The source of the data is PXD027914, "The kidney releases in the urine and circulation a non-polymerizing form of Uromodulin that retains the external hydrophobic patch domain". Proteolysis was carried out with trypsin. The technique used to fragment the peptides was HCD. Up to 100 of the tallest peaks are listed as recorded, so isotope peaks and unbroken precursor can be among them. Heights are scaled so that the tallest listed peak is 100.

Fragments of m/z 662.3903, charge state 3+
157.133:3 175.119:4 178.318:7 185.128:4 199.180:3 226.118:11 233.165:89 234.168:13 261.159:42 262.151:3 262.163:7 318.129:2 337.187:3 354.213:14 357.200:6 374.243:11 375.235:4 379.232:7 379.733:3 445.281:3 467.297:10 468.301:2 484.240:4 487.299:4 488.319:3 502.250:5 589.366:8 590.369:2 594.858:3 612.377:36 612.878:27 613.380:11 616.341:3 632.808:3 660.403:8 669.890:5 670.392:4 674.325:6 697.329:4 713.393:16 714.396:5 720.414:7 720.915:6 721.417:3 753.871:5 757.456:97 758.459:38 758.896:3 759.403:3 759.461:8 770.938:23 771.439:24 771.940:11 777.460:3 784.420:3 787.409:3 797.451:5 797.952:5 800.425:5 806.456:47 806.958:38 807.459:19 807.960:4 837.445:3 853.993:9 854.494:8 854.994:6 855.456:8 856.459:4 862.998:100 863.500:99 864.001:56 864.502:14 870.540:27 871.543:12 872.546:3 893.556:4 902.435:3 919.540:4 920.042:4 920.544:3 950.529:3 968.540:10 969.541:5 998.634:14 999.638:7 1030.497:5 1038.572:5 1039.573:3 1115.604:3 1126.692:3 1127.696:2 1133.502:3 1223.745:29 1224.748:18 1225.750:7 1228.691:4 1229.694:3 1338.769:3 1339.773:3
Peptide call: FILATTDPQKLPATILSR, 0.90
Monoisotopic mass: 1984.1357 Da; Mass error: +6.7 ppm; Bond coverage: 17 of 17; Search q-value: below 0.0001; Observed mass: 1984.149 Da; Residues whose order the peaks leave open: none
Ions assigned:
175.119	y1
262.151	y2
375.235	y3
488.319	y4
589.366	y5
660.403	y6
757.456	y7
379.232	y7²⁺
870.540	y8
998.634	y9
1126.692	y10
1223.745	y11
612.377	y11²⁺
1338.769	y12
669.890	y12²⁺
720.414	y13²⁺
770.938	y14²⁺
806.456	y15²⁺
862.998	y16²⁺
919.540	y17²⁺
261.159	b2
374.243	b3
445.281	b4
1115.604	b10
1228.691	b11
797.451	b15-NH3²⁺
853.993	b16-NH3²⁺
233.165	a2
157.133	int(LA-CO)
185.128	int(LA)
226.118	int(PQ)
318.129	int(TTD)
354.213	int(PQK)
467.297	int(PQKL)
234.168	a2 M+1
262.163	b2 M+1
379.733	y7²⁺ M+1
468.301	int(PQKL) M+1
590.369	y5 M+1
612.878	y11²⁺ M+1
613.380	y11²⁺ M+2
670.392	y12²⁺ M+1
720.915	y13²⁺ M+1
721.417	y13²⁺ M+2
758.459	y7 M+1
759.461	y7 M+2
771.439	y14²⁺ M+1
771.940	y14²⁺ M+2
797.952	b15-NH3²⁺ M+1
806.958	y15²⁺ M+1
807.459	y15²⁺ M+2
807.960	y15²⁺ M+3
854.494	b16-NH3²⁺ M+1
854.994	b16-NH3²⁺ M+2
863.500	y16²⁺ M+1
864.001	y16²⁺ M+2
864.502	y16²⁺ M+3
871.543	y8 M+1
872.546	y8 M+2
920.042	y17²⁺ M+1
920.544	y17²⁺ M+2
999.638	y9 M+1
1127.696	y10 M+1
1224.748	y11 M+1
1225.750	y11 M+2
1229.694	b11 M+1
1339.773	y12 M+1